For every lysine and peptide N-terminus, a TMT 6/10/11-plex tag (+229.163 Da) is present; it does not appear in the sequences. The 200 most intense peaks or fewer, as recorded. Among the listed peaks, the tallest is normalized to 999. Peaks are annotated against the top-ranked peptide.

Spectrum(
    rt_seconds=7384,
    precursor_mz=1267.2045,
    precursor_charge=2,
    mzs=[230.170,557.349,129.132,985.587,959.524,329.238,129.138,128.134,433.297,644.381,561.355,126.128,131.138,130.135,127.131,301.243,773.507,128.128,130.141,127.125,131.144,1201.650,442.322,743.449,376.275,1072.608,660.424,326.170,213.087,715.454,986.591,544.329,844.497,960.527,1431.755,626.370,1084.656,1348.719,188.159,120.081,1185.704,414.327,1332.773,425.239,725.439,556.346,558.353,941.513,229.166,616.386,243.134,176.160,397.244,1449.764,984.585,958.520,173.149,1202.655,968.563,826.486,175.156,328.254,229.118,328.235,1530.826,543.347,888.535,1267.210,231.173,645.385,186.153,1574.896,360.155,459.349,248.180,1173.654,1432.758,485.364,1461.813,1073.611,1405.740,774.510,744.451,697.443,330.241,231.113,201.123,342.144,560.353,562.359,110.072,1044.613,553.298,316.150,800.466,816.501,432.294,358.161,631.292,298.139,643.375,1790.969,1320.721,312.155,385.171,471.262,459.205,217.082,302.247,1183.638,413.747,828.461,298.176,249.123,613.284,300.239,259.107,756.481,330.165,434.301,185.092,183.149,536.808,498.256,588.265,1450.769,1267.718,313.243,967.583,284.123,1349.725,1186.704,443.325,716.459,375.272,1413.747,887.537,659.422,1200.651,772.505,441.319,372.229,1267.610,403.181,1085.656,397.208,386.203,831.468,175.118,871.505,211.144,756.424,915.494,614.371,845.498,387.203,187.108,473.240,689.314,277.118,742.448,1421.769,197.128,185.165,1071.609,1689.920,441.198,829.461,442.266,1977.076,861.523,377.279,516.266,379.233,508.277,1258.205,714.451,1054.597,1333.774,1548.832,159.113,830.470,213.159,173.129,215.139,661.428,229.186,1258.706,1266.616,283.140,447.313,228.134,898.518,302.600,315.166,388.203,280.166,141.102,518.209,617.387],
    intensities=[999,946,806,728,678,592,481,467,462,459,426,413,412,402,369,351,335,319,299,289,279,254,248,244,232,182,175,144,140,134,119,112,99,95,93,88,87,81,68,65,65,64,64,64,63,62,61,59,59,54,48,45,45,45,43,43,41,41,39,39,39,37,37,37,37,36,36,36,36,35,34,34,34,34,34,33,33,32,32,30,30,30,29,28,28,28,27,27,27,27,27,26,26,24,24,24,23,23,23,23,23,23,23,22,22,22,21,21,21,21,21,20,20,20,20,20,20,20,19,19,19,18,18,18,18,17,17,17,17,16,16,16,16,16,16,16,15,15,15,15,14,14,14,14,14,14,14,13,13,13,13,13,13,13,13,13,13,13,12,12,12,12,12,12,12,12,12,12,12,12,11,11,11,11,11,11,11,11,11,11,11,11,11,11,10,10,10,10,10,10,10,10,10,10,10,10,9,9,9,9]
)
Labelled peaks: [(376.28, "y1 +K"), (433.30, "y2 +G"), (561.36, "y3 +Q"), (660.42, "y4 +V"), (773.51, "y5 +L"), (888.54, "y6 +D"), (985.59, "y7 +P"), (1084.66, "y8 +V"), (1185.70, "y9 +T"), (1332.77, "y10 +F"), (1461.81, "y11 +E"), (1574.90, "y12 +L"), (1689.92, "y13 +D"), (1790.97, "y14 +T"), (1977.08, "y16 +SV"), (329.24, "b1 +V"), (442.32, "b2 +I"), (557.35, "b3 +D"), (644.38, "b4 +S"), (743.45, "b5 +V"), (844.50, "b6 +T"), (959.52, "b7 +D"), (1072.61, "b8 +L"), (1201.65, "b9 +E"), (1348.72, "b10 +F"), (1449.76, "b11 +T"), (1548.83, "b12 +V"), (543.35, "y3-H2O"), (544.33, "y3-NH3"), (756.48, "y5-NH3"), (871.51, "y6-NH3"), (967.58, "y7-H2O"), (968.56, "y7-NH3"), (626.37, "b4-H2O"), (725.44, "b5-H2O"), (826.49, "b6-H2O"), (941.51, "b7-H2O"), (1054.60, "b8-H2O"), (1183.64, "b9-H2O"), (1431.76, "b11-H2O"), (1530.83, "b12-H2O"), (301.24, "a1"), (414.33, "a2"), (616.39, "a4"), (715.45, "a5"), (816.50, "a6"), (1044.61, "a8"), (1173.65, "a9"), (1320.72, "a10"), (1421.77, "a11"), (1258.21, "p-H2O++"), (1267.21, "p++"), (159.11, "int(SV-CO)"), (173.13, "int(VT-CO)"), (185.09, "int(PD-CO)"), (185.17, "int(LV-CO)"), (187.11, "int(SV)"), (197.13, "int(VP)"), (201.12, "int(VT)"), (213.09, "int(PD)"), (213.16, "int(LV)"), (215.14, "int(LE-CO)"), (217.08, "int(TD)"), (228.13, "int(VQ)"), (229.12, "int(ID)"), (231.11, "int(FT-H2O)"), (243.13, "int(LE)"), (249.12, "int(FT)"), (259.11, "int(EF-H2O)"), (277.12, "int(EF)"), (280.17, "int(TVP-H2O)"), (298.14, "int(IDS-H2O)"), (298.18, "int(TVP)"), (312.16, "int(VPD)"), (316.15, "int(IDS)"), (326.17, "int(PDL)"), (330.17, "int(TDL)"), (358.16, "int(DLE)"), (403.18, "int(DSVT)"), (425.24, "int(VPDL)"), (459.21, "int(TDLE)"), (553.30, "int(PDLVQ)"), (120.08, "Imm-F"), (230.17, "tag ion"), (126.13, "tag reporter"), (127.13, "tag reporter"), (127.13, "tag reporter"), (128.13, "tag reporter"), (128.13, "tag reporter"), (129.13, "tag reporter"), (129.14, "tag reporter"), (130.14, "tag reporter"), (130.14, "tag reporter"), (131.14, "tag reporter"), (131.14, "tag reporter"), (231.17, "tag ion M+1"), (302.25, "a1 M+1"), (330.24, "b1 M+1"), (377.28, "y1 M+1"), (434.30, "y2 M+1"), (443.33, "b2 M+1"), (558.35, "b3 M+1"), (562.36, "y3 M+1"), (617.39, "a4 M+1"), (645.39, "b4 M+1"), (661.43, "y4 M+1"), (716.46, "a5 M+1"), (744.45, "b5 M+1"), (774.51, "y5 M+1"), (845.50, "b6 M+1"), (960.53, "b7 M+1"), (986.59, "y7 M+1"), (1073.61, "b8 M+1"), (1085.66, "y8 M+1"), (1186.70, "y9 M+1"), (1202.66, "b9 M+1"), (1258.71, "p-H2O++ M+1"), (1267.72, "p++ M+1"), (1333.77, "y10 M+1"), (1349.73, "b10 M+1"), (1432.76, "b11-H2O M+1"), (1450.77, "b11 M+1")]
Proposed peptide: VIDSVTDLEFTVPDLVQGK
Confidence: 0.99
Not ruled out: n/a
Chemical formula: C109[13C]8H191N23[15N]2O36
Theoretical neutral mass: 2532.4093 Da
Matched intensity: 90%
Cleavages seen: 18 of 18
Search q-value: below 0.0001
Species: Equus caballus
Observed mass: 2532.394 Da
Residues whose order the peaks leave open: none

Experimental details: Species sampled: Equus caballus. The sample: strain: Thoroughbred; material: gluteus medius muscle; mixed groups: 5 RER-susceptible and 5 control horses in one TMT11 multiplex. Enzymatic digestion was performed using trypsin. Instrument | Q Exactive HF.